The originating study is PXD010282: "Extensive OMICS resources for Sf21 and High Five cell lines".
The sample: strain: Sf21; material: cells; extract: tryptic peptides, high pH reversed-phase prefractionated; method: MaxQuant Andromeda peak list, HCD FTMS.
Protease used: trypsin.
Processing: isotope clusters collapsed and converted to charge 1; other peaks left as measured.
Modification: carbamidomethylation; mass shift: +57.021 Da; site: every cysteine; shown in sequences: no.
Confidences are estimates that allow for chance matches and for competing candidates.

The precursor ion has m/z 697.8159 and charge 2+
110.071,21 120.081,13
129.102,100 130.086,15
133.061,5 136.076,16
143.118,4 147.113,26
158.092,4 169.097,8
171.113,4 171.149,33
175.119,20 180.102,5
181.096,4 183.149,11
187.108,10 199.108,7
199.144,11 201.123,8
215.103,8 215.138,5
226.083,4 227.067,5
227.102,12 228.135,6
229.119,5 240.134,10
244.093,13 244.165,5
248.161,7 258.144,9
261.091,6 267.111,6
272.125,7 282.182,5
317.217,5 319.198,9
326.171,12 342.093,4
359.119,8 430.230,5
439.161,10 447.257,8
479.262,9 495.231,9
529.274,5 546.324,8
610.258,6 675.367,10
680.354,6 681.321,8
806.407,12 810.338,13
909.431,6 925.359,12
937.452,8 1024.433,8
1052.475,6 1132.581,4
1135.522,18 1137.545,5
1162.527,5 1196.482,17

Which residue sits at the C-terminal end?
Lysine [K].

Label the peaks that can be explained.
147.11 [y1 +K] | 248.16 [y2 +T] | 319.20 [y3 +A] | 447.26 [y4 +Q] | 546.32 [y5 +V] | 675.37 [y6 +E] | 806.41 [y7 +M] | 937.45 [y8 +M] | 1052.48 [y9 +D] | 215.10 [b2 +VD] | 129.10 [y1-18] | 130.09 [y1-17] | 430.23 [y4-17] | 1162.53 [y10-18] | 187.11 [a2] | 359.12 [internal DQD]

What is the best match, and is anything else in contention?
VDQDMMEVQATK - secure, 99%

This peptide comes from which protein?
Tubulin monoglutamylase TTLL4 isoform X1 (LOC118277784, A0A9R0DGI5, Spodoptera frugiperda), residues 170 to 181; it is shared, with other genes numbering 1.

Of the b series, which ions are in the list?
b2.

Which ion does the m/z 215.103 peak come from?
Ion b2 is the peak at m/z 215.103: the first 2 residues (VD), charge 1+.

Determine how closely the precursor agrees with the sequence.
The error is -3.2 ppm, given a calculated m/z of 697.8182.